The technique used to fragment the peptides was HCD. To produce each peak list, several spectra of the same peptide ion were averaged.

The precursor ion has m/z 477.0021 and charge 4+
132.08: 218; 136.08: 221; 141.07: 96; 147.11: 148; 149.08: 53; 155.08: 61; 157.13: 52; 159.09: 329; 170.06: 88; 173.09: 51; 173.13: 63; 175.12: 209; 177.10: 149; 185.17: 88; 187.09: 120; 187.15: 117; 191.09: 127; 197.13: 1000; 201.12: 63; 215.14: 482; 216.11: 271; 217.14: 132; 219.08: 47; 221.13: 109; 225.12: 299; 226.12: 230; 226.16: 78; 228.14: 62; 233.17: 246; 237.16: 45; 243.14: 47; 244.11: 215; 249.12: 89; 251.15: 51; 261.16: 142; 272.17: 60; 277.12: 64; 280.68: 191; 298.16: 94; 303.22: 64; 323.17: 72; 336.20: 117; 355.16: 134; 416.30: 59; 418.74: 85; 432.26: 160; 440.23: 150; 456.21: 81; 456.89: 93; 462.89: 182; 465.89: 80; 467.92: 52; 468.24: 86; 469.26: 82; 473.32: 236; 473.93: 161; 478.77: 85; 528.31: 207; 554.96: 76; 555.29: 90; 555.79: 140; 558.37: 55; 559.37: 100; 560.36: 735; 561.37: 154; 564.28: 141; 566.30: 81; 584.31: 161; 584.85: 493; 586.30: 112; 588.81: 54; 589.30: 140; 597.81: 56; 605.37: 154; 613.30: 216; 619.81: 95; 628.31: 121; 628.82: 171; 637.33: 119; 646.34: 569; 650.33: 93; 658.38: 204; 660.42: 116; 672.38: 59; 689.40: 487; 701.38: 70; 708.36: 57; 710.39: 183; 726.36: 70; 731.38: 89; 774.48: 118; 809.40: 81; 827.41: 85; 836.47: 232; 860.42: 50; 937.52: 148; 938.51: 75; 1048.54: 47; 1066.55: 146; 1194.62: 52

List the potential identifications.
  ELGWKPQETFESGIRK [0.99]

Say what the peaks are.
y1	147.11
Imm-W	159.09
a2	215.14
b2-H2O	225.12
y4^2	237.16
b2	243.14
y5^2	280.68
y2	303.22
y6-H2O^2	336.20
int PQE	355.16
y3	416.30
y7^2	418.74
int PQET	456.21
y8^2	469.26
y4	473.32
y12^3	473.93
y14^3	554.96
y14^3 isotope	555.29
y5	560.36
y5 isotope	561.37
y10-H2O^2	588.81
y10-NH3^2	589.30
y10^2	597.81
y11-H2O^2	637.33
y11^2	646.34
y6	689.40
y12-H2O^2	701.38
y12^2	710.39
y7	836.47
y8	937.52
y8 isotope	938.51
y9-H2O	1048.54
y9	1066.55
y10	1194.62

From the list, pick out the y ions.
y1, y2, y3, y4, y5, y6, y7, y8, y9, y10, y11, y12 and y14.

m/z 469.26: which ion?
m/z 469.26 corresponds to y8^2, i.e. the last 8 residues (TFESGIRK), charge 2+.

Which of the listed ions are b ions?
b2.